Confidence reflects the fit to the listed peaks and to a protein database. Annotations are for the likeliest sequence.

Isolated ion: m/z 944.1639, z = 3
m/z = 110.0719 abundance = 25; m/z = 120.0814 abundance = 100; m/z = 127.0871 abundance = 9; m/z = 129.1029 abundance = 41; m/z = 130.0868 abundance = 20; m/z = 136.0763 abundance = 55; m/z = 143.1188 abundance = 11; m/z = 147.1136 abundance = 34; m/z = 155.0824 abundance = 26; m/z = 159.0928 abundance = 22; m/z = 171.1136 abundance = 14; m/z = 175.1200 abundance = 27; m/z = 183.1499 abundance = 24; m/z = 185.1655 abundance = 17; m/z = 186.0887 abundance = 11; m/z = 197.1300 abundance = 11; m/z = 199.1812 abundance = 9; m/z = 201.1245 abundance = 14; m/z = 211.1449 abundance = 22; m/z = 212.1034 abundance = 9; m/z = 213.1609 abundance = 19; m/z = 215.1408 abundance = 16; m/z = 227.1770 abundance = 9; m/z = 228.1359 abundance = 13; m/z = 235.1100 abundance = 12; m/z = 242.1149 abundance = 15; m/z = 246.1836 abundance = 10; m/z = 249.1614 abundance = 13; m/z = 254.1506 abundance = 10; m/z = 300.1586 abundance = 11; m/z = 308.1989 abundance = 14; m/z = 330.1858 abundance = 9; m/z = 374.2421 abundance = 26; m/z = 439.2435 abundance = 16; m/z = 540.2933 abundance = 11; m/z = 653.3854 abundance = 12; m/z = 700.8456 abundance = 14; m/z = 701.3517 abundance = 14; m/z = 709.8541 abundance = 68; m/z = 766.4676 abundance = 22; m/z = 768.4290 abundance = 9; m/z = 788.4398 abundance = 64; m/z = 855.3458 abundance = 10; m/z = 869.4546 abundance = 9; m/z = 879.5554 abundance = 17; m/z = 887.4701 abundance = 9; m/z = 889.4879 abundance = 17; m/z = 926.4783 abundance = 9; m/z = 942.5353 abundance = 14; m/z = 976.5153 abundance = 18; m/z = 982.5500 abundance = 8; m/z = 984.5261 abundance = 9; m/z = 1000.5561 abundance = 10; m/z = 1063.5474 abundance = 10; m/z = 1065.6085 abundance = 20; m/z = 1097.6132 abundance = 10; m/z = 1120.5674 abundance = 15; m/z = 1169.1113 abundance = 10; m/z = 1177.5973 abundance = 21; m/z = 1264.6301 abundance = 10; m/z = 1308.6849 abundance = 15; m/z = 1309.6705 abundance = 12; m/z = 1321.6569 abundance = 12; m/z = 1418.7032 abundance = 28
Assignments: y1+ = 147.1136, y2+ = 246.1836, y4+ = 374.2421, y8+ = 788.4398, y9+ = 889.4879, y10+ = 976.5153, y11+ = 1063.5474, y12+ = 1120.5674, y13+ = 1177.5973, y14+ = 1264.6301, y15+ = 1321.6569, y16+ = 1418.7032, y16++ = 709.8541, b2+ = 235.1100, b8+ = 887.4701, b9+ = 1000.5561, y1-H2O+ = 129.1029, y1-NH3+ = 130.0868, y16-H2O++ = 700.8456, y16-NH3++ = 701.3517, b3-H2O+ = 330.1858, b7-H2O+ = 768.4290, b8-H2O+ = 869.4546, b9-H2O+ = 982.5500, int. PG-CO = 127.0871, int. LG-CO = 143.1188, int. PG = 155.0824, int. LG = 171.1136, int. LP-CO = 183.1499, int. TL-H2O = 197.1300, int. LL-CO = 199.1812, int. SL = 201.1245, int. LP = 211.1449, int. TL = 215.1408, int. LL = 227.1770, int. VGA = 228.1359, int. PGS = 242.1149, int. LGE = 300.1586, int. LPP = 308.1989, int. PPLM = 439.2435, imm F = 120.0814
Best match: FSLPPLMTLLLGEPGSGGSSTPSMVGAVK 99%
Modifications: none | Elemental formula: C126H208N30O39S2 | Calculated mass: 2829.4656 Da | Precursor error: +1.5 ppm | Backbone bonds with an ion: 15 of 28 | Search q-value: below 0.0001 | Precursor neutral mass: 2829.470 Da | Order taken from the database: F1-S2, L3-T8, L10-E13, P22-V25, G26-A27

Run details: Protein digestion was performed with trypsin. The fragmentation method was HCD.